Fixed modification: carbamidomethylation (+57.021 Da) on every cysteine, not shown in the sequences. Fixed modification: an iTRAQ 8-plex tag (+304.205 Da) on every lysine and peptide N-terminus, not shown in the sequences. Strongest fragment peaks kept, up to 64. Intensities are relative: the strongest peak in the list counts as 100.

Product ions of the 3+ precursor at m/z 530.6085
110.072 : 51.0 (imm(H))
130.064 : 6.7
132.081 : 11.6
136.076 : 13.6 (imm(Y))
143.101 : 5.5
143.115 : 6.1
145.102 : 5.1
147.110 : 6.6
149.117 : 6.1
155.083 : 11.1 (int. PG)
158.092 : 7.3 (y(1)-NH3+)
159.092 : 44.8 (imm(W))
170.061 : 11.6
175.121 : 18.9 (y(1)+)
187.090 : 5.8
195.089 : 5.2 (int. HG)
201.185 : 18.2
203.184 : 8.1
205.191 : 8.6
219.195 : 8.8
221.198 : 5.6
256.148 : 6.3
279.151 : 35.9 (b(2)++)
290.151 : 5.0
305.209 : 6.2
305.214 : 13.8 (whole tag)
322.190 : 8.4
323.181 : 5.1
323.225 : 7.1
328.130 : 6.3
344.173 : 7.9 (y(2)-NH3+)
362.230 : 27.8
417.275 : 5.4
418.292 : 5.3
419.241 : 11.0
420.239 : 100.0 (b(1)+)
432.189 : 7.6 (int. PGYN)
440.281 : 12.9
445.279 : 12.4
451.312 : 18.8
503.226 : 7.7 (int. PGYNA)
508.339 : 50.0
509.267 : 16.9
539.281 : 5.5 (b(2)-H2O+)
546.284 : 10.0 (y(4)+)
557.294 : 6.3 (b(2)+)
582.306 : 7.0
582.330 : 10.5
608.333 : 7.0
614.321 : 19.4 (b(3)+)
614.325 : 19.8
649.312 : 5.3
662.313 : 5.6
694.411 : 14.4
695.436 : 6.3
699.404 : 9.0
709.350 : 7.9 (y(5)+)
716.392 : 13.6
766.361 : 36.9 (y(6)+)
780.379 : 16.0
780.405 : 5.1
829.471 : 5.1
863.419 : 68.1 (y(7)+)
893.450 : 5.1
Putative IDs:
  DHGLPGYNAWR, probability 99%
Theoretical neutral mass: 1588.8053 Da
Precursor error: -1.0 ppm
Intensity explained: 52%
Cleavages seen: 8 of 10

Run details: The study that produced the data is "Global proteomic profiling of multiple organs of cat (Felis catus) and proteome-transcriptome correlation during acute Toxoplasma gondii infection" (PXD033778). The specimen is from Felis catus. Tissue lysed in urea/thiourea, trypsin digestion, 8-plex iTRAQ labelling, SCX into 20 fractions, nanoLC on C18, TripleTOF 5600 data-dependent acquisition. The peptides come from proteins digested with trypsin. Acquisition was done on TripleTOF 5600.